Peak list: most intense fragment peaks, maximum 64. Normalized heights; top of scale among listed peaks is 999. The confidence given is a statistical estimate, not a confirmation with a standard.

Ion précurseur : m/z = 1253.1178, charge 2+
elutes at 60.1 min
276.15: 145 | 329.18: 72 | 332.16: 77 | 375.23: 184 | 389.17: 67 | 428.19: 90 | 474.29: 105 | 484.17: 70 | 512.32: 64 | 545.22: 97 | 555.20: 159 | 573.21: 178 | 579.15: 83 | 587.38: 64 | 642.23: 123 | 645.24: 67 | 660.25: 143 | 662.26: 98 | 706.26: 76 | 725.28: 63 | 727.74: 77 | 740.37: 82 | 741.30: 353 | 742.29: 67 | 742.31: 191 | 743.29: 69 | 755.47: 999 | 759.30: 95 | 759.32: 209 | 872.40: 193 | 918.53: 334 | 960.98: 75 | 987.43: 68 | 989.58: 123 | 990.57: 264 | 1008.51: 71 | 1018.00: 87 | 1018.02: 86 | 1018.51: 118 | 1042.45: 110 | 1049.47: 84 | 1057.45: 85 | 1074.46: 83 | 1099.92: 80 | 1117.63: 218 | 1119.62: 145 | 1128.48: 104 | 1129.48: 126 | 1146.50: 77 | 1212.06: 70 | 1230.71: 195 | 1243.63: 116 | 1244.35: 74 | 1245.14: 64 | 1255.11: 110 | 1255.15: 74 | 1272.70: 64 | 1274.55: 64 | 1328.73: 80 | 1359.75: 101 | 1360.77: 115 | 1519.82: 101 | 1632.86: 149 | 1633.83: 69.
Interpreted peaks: y2 +EK (276.15); y3 +V (375.23); y4 +V (474.29); y5 +L (587.38); y7 +PA (755.47); y8 +Y (918.53); y9 +A (989.58); y10 +Q (1117.63); y11 +L (1230.71); y12 +E (1359.75); y15 +DSA (1632.86); b5 (573.21); b6 +S (660.25); b7 +V (759.32); b8 +I (872.40); b9 +D (987.43); b10 +S (1074.46); b12 +AE (1274.55); b4-H2O (484.17); b5-H2O (555.20); b6-H2O (642.23); b7-H2O (741.30); b7-NH3 (742.29); b10-NH3 (1057.45); b11-NH3 (1128.48); a5 (545.22); p-H2O^2 (1243.63); int(AYP) (332.16); b7-NH3 M+1 (743.29); b11-NH3 M+1 (1129.48)
Possible identities:
* EEENASVIDSAELQAYPALVVEK isolated at M+1 (probable)
Chemical formula: C109H174N26O41
Share of listed intensity explained: 61%
Cleavages seen: 16 of 22
Taxon: Homo sapiens
Measured neutral mass: 2504.221 Da (M+1 peak)

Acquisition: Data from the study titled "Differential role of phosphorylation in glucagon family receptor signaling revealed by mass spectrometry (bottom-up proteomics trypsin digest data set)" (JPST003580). Origin (species): Homo sapiens. Sample details: strain: FreeStyle 293-F; material: cells; treatment: glucagon (1-29); dose: 1 µM; time: 10 min. The digestion used trypsin.